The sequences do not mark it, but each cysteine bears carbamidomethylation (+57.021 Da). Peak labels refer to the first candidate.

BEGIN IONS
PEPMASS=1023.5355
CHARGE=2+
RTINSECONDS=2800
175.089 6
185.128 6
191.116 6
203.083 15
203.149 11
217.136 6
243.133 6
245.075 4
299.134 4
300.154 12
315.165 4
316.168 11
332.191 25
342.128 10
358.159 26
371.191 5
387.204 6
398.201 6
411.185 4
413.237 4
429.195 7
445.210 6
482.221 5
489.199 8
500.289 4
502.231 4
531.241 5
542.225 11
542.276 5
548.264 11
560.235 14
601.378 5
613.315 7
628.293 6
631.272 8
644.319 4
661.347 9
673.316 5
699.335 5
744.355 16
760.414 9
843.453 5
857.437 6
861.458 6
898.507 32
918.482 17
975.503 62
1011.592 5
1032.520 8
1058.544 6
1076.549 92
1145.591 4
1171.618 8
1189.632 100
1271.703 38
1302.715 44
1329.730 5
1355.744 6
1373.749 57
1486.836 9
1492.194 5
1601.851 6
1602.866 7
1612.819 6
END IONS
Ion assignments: 175.089 (a2), 185.128 (internal IA), 203.083 (b2), 203.149 (y1), 243.133 (internal LE), 245.075 (internal ED), 300.154 (internal DIA), 315.165 (y2-NH3), 316.168 (b3), 332.191 (y2), 358.159 (internal LED), 413.237 (internal DIAI), 429.195 (internal EDIA), 445.210 (b4), 489.199 (internal MLED), 531.241 (y4-NH3), 542.225 (b5-H2O), 548.264 (y4), 560.235 (b5), 644.319 (y5-NH3), 661.347 (y5), 673.316 (b6), 744.355 (b7), 760.414 (y6), 843.453 (y7-H2O), 857.437 (b8), 861.458 (y7), 918.482 (y8), 975.503 (y9), 1058.544 (y10-H2O), 1076.549 (y10), 1171.618 (y11-H2O), 1189.632 (y11), 1302.715 (y12), 1355.744 (y13-H2O), 1373.749 (y13), 1486.836 (y14), 1601.851 (y15), 1602.866 (y15 13C)
Putative IDs:
1) AMLEDIAILTGGTVISEER(+28.03), probable, 90%
Modifications: dimethylation on R19
Chemical formula: C88H152N22O31S
Matched intensity: 77%
Bonds covered: 16 of 18
Protein match: Chaperonin GroEL (groEL, A5FIV1)
Precursor neutral mass: 2045.056 Da

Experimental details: The material is from Flavobacterium johnsoniae UW101. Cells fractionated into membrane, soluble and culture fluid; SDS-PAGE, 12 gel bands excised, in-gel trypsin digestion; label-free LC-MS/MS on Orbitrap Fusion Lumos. Sample details: strain: UW101; material: soluble fraction; extract: SDS-PAGE gel bands, trypsin digest. Protease used: trypsin. Spectra were acquired on Orbitrap Fusion Lumos.